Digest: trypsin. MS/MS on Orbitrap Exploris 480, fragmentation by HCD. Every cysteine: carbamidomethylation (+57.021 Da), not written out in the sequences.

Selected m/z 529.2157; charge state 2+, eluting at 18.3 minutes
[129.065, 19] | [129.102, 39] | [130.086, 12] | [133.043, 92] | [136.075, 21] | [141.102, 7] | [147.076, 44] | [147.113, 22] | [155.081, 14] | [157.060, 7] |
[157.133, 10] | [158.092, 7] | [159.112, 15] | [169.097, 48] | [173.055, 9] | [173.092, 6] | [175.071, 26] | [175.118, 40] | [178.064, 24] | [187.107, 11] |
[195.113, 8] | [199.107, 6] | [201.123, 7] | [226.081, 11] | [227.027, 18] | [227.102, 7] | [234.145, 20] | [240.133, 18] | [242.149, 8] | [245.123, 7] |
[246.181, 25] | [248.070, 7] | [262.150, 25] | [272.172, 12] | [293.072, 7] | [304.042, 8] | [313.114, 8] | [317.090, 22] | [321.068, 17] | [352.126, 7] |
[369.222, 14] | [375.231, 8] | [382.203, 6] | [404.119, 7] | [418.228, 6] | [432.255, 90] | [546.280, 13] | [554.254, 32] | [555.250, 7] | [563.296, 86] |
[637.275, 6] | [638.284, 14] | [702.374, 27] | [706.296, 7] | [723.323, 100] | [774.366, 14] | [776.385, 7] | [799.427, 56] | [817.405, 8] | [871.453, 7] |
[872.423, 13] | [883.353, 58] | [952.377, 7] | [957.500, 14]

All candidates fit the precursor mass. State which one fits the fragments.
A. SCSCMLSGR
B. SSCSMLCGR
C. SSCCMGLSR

Option: C; peptide: SSCCMGLSR. Matched b and y ions per candidate: 5 for A, 4 for B and 8 for C.

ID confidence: 0.99
Peaks accounted for: 133.043 immonium C(cam), 147.076 a2, 157.060 b2-H2O, 158.092 y1-NH3, 175.071 b2, 175.118 y1, 201.123 internal LS, 245.123 y2-NH3, 248.070 internal SC, 262.150 y2, 293.072 internal CC-CO, 317.090 b3-H2O, 321.068 internal CC, 375.231 y3, 432.255 y4, 563.296 y5, 706.296 y6-NH3, 723.323 y6, 883.353 y7, 952.377 y8-H2O